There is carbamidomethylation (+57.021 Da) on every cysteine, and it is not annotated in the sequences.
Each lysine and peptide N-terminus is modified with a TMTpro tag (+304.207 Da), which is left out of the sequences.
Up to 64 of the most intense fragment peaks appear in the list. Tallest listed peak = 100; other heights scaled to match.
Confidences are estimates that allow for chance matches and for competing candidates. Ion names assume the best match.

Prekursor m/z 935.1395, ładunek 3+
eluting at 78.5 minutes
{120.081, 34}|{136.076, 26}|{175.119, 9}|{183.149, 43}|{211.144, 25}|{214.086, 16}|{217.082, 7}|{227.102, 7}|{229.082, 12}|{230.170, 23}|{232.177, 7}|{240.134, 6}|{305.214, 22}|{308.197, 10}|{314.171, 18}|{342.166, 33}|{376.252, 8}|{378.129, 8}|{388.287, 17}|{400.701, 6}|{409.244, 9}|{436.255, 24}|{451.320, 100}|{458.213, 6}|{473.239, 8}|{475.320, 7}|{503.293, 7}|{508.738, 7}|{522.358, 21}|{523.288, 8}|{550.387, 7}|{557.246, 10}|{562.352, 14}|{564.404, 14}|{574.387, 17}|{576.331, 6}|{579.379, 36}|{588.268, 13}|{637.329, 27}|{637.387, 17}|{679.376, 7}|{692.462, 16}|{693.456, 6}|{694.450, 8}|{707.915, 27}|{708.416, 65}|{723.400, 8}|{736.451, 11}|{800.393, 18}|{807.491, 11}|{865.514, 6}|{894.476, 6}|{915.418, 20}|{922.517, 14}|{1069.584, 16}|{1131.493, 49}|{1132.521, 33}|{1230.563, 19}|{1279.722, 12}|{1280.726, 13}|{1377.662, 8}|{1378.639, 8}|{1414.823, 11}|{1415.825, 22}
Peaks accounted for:
ion	m/z
y1 +K	451.32
y2 +Q	579.38
y3 +I	692.46
y4 +D	807.49
y5 +D	922.52
y6 +F	1069.58
y8 +PI	1279.72
b1 +M	436.26
b2 +S	523.29
b3 +N	637.33
b4 +Y	800.39
b5 +D	915.42
b7 +TD	1131.49
b8 +V	1230.56
y2-NH3	562.35
int PI-CO	183.15
int PI	211.14
int DT	217.08
int FDD	378.13
int PIFD	473.24
int PIFDD	588.27
Imm-F	120.08
Imm-Y	136.08
tag ion	305.21
y8 M+1	1280.73
Peptide: MSNYDTDVFM[Oxidation]PIFDDIQK, 90%
Modifications: oxidation on M10
Chemical formula: C113[13C]14H193N23[15N]4O39S2
Calculated monoisotopic mass: 2802.3742 Da
Error: +8.0 ppm
Intensity explained: 52%
Cleavages seen: 14 of 17
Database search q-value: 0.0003

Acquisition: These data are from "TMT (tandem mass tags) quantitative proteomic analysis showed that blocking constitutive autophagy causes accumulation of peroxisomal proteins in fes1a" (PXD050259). The material is from Arabidopsis thaliana. enzyme=trypsin. The instrument was Q Exactive HF, and the fragmentation method was HCD.